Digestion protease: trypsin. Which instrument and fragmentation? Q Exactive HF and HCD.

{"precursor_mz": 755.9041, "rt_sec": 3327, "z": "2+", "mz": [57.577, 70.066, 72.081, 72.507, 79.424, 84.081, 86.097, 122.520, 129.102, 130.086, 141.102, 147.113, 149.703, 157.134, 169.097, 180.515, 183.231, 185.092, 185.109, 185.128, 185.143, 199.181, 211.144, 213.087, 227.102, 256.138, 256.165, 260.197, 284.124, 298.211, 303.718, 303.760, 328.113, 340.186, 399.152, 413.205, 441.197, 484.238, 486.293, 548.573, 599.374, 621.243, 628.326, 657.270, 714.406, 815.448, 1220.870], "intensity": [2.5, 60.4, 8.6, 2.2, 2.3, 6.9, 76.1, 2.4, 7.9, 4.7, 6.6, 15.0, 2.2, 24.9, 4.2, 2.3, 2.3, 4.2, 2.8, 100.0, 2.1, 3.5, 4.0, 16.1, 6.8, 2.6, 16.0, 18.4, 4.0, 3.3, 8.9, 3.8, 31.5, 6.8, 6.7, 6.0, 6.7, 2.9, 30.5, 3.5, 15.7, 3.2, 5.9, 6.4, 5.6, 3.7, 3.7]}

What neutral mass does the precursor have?
From (m/z − 1.00728) × 2 we get 1509.794 Da.

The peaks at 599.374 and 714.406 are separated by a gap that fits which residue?
The spacing comes out at 115.032. That corresponds to aspartate (D), residue mass 115.027.

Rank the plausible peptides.
IAAPDDLTDLPEIK (confident, 99%)

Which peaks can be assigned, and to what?
70.07 → immonium P
84.08 → immonium K-NH3
86.10 → immonium L/I
129.10 → y1-H2O
130.09 → y1-NH3
141.10 → internal AP-CO
147.11 → y1
157.13 → a2
169.10 → internal AP
185.09 → internal PD-CO
185.13 → b2
211.14 → internal LP
213.09 → internal PD
227.10 → internal PE
256.17 → b3
260.20 → y2
284.12 → internal APD
328.11 → internal PDD
340.19 → internal LPE
399.15 → internal APDD
441.20 → internal PDDL
486.29 → y4
599.37 → y5
628.33 → y11^2
657.27 → internal PDDLTD
714.41 → y6
815.45 → y7

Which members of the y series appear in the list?
y1, y2, y4, y5, y6, y7 and y11.

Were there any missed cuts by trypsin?
No missed sites.

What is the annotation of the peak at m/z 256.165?
Peak at m/z 256.165, assigned b3: the first 3 residues (IAA), charge 1+.